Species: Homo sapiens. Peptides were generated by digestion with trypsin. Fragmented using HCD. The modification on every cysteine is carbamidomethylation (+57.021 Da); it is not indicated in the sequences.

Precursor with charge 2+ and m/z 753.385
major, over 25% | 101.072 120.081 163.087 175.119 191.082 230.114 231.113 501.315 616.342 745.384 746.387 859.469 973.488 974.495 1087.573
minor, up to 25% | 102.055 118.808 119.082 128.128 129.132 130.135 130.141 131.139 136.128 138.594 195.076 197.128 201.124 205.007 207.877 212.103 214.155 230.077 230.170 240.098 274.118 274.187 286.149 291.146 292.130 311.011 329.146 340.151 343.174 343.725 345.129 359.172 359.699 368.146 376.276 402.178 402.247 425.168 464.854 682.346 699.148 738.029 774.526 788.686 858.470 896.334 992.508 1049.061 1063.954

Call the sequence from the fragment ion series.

Given a precursor m/z of 753.385 and a charge of 2+, the neutral mass equals 1504.755 Da.

y series, read from the C-terminus, beginning at water plus a proton (19.018):
y1 175.119: +156.101 = R
y2 274.187: +99.068 = V
y3 402.247: +128.060 = Q
y4 501.315: +99.068 = V
y5 616.342: +115.027 = D
y6 745.384: +129.042 = E
y7 858.470: +113.086 = L/I
y8 973.488: +115.018 = D
Beyond the last y ion, up to the whole peptide (MH+): 532.27 = a stretch that the mass alone does not identify

b series, N-terminal end first, starting from the mass of a proton (1.007):
b1 191.082: +190.075 = F with the terminal +43.01
b2 292.130: +101.048 = T

b 292.130 plus y 973.488 differs from the neutral mass plus two protons by 241.15 = perhaps L/I + Q (order unknown)

These singly charged ions give only part of the sequence: (+43.01)-FT[gap 241.15]DLEDVQVR. L stands for leucine or isoleucine, which have the same mass.

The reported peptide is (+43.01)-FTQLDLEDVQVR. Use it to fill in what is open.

QL weighs 241.143, for the gap of 241.15.
Whole peptide: calculated 1504.752 Da, measured 1504.755.

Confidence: high, 99%
Peak identities: Imm-Q at 101.072; Imm-E at 102.055; Imm-F at 120.081; a1 at 163.087; y1 at 175.119; b1 at 191.082; int(TQ-H2O) at 212.103; int(TQ) at 230.114; b2-H2O at 274.118; y2 at 274.187; b2 at 292.130; b3-H2O at 402.178; y3 at 402.247; y4 at 501.315; y5 at 616.342; y6 at 745.384; y7 at 858.470; y8 at 973.488